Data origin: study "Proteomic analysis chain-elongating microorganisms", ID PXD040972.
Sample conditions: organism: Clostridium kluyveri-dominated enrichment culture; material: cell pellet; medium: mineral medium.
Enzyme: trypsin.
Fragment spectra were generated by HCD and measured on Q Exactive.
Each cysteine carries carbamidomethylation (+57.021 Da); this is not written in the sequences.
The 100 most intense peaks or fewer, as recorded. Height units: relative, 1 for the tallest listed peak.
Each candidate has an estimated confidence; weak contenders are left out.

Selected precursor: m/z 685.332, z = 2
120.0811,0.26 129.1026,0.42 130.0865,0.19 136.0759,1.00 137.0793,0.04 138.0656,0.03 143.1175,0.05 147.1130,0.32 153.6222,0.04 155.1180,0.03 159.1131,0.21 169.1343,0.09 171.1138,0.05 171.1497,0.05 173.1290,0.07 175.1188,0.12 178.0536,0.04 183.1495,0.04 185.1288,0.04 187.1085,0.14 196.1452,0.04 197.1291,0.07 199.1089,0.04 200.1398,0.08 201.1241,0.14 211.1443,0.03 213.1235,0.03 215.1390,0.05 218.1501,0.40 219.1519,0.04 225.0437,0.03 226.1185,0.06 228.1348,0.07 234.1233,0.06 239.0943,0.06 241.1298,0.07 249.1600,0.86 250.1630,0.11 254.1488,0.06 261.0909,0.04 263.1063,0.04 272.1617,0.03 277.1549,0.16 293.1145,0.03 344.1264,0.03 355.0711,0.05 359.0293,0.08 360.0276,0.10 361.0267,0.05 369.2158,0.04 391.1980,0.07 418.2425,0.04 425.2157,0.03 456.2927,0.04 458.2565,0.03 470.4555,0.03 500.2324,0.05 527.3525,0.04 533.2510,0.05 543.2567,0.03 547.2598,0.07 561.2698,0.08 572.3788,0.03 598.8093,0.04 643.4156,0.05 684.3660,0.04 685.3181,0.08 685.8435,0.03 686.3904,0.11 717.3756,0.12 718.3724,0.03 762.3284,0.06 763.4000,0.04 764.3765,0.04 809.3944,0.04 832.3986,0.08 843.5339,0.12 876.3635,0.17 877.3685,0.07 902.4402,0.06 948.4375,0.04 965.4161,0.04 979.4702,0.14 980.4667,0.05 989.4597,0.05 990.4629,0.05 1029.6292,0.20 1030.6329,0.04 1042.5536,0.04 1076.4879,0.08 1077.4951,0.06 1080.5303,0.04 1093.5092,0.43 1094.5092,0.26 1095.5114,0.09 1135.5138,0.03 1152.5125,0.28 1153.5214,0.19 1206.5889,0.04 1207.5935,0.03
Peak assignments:
mz,ion
120.08,immonium F
129.10,y1-H2O+
130.09,y1-NH3+
136.08,immonium Y
137.08,immonium Y iso1
147.11,y1+
200.14,y2-H2O+
201.12,y2-NH3+
218.15,y2+
219.15,y2+ iso1
228.13,int(IN)
249.16,a2+
250.16,a2+ iso1
277.15,b2+
344.13,int(PMD)
391.20,b3+
500.23,int(DRPM)
533.25,int(NFDR)
543.26,y5-H2O+
547.26,y9++
561.27,y5+
717.38,y6+
718.37,y6+ iso1
809.39,b6+
832.40,y7+
979.47,y8+
980.47,y8+ iso1
1076.49,y9-NH3+
1077.50,y9-NH3+ iso1
1093.51,y9+
1094.51,y9+ iso1
1095.51,y9+ iso2
1152.51,b9+
1153.52,b9+ iso1
1206.59,y10+
1207.59,y10+ iso1
First choice: YINFDRPMDAK
P(correct): 99%
Next best: -
Modifications: none | Molecular formula: C61H92N16O18S | Bond coverage: 8 of 10 | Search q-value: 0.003 | Neutral mass: 1368.649 Da | Specificity: one end was not made by the enzyme